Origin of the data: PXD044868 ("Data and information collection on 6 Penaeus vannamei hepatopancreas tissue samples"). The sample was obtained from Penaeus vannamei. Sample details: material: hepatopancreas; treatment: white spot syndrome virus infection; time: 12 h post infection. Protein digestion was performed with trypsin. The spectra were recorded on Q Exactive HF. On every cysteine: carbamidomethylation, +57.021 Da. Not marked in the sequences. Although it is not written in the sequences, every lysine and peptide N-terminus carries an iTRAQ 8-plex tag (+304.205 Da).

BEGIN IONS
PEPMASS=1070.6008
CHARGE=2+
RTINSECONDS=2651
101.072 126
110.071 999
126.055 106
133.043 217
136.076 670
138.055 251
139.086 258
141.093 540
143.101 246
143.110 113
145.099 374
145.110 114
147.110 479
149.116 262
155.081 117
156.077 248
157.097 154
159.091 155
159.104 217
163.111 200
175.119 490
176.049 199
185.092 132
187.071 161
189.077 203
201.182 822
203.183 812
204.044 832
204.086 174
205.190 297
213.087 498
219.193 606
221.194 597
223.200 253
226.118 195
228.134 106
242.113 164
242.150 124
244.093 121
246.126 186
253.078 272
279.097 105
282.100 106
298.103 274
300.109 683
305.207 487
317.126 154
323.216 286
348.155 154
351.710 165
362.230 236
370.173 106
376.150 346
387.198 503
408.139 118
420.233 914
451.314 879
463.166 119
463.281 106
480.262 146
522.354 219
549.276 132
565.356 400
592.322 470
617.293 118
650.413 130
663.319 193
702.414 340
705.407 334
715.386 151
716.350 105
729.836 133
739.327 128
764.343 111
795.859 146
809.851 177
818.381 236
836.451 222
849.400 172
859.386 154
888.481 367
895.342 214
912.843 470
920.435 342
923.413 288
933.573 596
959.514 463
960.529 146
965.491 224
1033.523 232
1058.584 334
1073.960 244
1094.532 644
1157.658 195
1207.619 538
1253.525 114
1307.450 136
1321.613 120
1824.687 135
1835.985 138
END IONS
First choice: GTEIMEEIPSVQAK, 90%
Mods: only the fixed ones | Precursor mass error: +7.6 ppm | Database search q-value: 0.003 | Protein match: sphingomyelin phosphodiesterase (C7M84_025418, A0A423TY82) | Measured neutral mass: 2139.187 Da | Order not fixed by the main ion series: P9-V11
Ion assignments: [(451.31, "y1"), (1094.53, "b7"), (933.57, "y6"), (1207.62, "b8"), (592.32, "b3"), (705.41, "b4"), (362.23, "b1"), (965.49, "b6"), (836.45, "b5"), (522.35, "y2"), (650.41, "y3"), (101.07, "immonium Q"), (463.28, "b2")]